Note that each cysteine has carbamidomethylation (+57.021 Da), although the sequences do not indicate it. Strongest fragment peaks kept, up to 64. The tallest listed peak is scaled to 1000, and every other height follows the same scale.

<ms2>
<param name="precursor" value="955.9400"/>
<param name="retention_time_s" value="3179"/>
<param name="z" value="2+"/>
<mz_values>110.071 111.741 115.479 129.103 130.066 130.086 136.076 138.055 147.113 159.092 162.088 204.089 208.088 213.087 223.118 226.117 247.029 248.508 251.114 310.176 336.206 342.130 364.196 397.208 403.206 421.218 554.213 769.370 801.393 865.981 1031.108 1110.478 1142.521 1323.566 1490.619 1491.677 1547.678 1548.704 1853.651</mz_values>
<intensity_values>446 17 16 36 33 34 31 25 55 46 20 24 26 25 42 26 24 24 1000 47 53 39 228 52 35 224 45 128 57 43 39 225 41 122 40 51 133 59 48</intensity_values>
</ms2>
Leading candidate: [Acetyl]-AHIGPAPDPEDWWSYK
Confidence: 99%
Chemical formula: C90H119N21O26 | Monoisotopic mass: 1909.8635 Da | Precursor error: +1.0 ppm | Explained intensity: 83% | Cleavages seen: 8 of 15 | Organism: Homo sapiens
Peak assignments: {"110.071": "immonium H", "129.103": "y1-H2O", "130.086": "y1-NH3", "136.076": "immonium Y", "147.113": "y1", "159.092": "immonium W", "213.087": "PD internal", "223.118": "a2", "226.117": "GPA internal", "251.114": "b2", "310.176": "y2", "336.206": "a3", "342.130": "DPE internal", "364.196": "b3", "397.208": "y3", "403.206": "b4-H2O", "421.218": "b4", "554.213": "PDPED internal", "769.370": "y5", "801.393": "b8", "1110.478": "y8", "1142.521": "b11", "1547.678": "y13"}

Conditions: Sample source (organism): Homo sapiens. Fragmented using HCD.